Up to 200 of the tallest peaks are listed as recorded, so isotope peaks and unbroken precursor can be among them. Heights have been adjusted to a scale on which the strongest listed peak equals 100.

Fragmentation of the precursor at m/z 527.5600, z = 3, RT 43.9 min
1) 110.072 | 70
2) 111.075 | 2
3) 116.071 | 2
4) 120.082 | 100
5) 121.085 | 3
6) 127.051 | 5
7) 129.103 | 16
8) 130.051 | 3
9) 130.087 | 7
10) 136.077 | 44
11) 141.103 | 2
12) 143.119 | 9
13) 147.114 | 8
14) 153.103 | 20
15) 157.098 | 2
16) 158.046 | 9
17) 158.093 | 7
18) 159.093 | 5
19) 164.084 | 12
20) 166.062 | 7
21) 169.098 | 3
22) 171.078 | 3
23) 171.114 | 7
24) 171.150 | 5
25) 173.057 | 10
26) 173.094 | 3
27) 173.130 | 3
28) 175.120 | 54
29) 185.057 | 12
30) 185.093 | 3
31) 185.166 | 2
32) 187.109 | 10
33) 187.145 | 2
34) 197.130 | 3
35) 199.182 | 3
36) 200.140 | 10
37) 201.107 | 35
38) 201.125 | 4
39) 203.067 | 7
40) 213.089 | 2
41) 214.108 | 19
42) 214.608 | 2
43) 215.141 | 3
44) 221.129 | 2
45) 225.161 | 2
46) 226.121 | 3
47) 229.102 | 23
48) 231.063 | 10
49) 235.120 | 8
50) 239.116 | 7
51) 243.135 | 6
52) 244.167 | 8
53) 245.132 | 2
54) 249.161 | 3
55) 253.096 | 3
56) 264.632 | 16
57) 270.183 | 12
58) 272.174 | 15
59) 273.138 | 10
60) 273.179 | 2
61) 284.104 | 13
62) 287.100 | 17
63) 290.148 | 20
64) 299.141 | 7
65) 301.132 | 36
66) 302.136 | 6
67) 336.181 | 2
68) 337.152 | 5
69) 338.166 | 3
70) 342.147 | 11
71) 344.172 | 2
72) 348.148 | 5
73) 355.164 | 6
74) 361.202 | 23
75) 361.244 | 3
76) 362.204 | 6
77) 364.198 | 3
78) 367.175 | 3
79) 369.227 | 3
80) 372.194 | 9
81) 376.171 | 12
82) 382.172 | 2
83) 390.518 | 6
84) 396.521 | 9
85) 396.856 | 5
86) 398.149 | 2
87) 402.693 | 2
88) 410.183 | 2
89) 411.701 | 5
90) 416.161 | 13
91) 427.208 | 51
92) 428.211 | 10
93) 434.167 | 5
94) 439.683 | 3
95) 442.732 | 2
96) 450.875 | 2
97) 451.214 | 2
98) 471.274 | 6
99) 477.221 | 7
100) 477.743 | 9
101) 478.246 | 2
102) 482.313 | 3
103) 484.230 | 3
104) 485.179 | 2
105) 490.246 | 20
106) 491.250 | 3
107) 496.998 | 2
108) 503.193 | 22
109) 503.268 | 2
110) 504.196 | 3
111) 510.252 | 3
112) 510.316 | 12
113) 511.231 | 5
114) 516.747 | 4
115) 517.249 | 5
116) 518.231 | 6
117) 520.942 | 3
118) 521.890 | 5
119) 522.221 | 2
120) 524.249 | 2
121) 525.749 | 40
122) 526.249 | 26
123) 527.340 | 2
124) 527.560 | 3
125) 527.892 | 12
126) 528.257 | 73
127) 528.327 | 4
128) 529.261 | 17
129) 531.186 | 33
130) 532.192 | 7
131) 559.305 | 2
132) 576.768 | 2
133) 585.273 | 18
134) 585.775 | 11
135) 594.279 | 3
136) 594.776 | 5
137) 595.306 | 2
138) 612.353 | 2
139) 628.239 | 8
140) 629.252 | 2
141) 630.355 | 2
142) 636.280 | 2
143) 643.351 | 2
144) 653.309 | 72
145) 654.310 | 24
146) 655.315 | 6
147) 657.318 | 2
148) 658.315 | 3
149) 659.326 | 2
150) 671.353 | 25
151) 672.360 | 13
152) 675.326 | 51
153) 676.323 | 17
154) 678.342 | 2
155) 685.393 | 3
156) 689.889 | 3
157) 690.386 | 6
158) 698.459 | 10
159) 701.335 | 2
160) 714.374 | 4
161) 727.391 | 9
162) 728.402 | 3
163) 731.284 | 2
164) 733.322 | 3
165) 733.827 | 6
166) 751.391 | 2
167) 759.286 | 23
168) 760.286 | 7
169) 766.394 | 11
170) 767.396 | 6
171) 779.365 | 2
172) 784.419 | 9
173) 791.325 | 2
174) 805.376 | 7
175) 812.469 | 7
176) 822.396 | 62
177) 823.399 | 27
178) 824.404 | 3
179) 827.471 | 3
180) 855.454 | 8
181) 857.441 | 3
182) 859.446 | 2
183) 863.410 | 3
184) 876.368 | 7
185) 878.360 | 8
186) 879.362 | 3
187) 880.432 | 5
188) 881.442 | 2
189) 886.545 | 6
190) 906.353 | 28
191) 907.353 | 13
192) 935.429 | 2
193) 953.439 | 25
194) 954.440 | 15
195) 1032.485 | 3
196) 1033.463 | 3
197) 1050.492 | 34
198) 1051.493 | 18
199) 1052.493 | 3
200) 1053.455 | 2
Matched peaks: H immonium = 110.072; H immonium iso1 = 111.075; F immonium = 120.082; F immonium iso1 = 121.085; Y immonium = 136.077; y1-NH3 = 158.093; y1 = 175.120; internal-PM-CO = 201.107; a2 = 203.067; y3++ = 214.108; y3++ iso1 = 214.608; internal-PM = 229.102; b2 = 231.063; internal-HP = 235.120; internal-TH = 239.116; internal-HD = 253.096; y4++ = 264.632; internal-YH-CO = 273.138; y2 = 290.148; internal-YH = 301.132; internal-YH iso1 = 302.136; y5++ = 338.166; internal-PMF = 376.171; y9+++ = 396.521; y9+++ iso1 = 396.856; y6-H2O++ = 402.693; y3-NH3 = 410.183; y6++ = 411.701; internal-DYH = 416.161; y3 = 427.208; y3 iso1 = 428.211; y10+++ = 450.875; y7++ = 477.221; a4 = 503.193; a4 iso1 = 504.196; y4-NH3 = 511.231; y8-H2O++ = 516.747; y8-H2O++ iso1 = 517.249; parent-NH3+++ = 521.890; parent-NH3+++ iso1 = 522.221; y8++ = 525.749; y8++ iso1 = 526.249; parent+++ = 527.560; b4 = 531.186; b4 iso1 = 532.192; y9-H2O++ = 585.273; y9-H2O++ iso1 = 585.775; y9++ = 594.279; b5 = 628.239; y5-H2O = 657.318; y5 = 675.326; y5 iso1 = 676.323; a6 = 731.284; y11++ = 733.322; b6 = 759.286; b6 iso1 = 760.286; y6-NH3 = 805.376; y6 = 822.396; y6 iso1 = 823.399; y6 iso2 = 824.404; a7 = 878.360; a7 iso1 = 879.362; b7 = 906.353; b7 iso1 = 907.353; y7-H2O = 935.429; y7 = 953.439; y7 iso1 = 954.440; y8-H2O = 1032.485; y8-NH3 = 1033.463; y8 = 1050.492; y8 iso1 = 1051.493; y8 iso2 = 1052.493
Hits:
- N(+0.98)DYHPMFFTHDR	0.99
PTMs: deamidation on N1 | Molecular formula: C71H93N19O21S | Cleavages seen: 11 of 11 | Protein: Engulfment and cell motility protein 2 (ELMO2, Q96JJ3) | Taxon: Homo sapiens | Measured neutral mass: 1579.658 Da | Order not shown by the fragments: none

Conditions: The sample was obtained from Homo sapiens. Digestion enzyme: trypsin. Frag. method: HCD.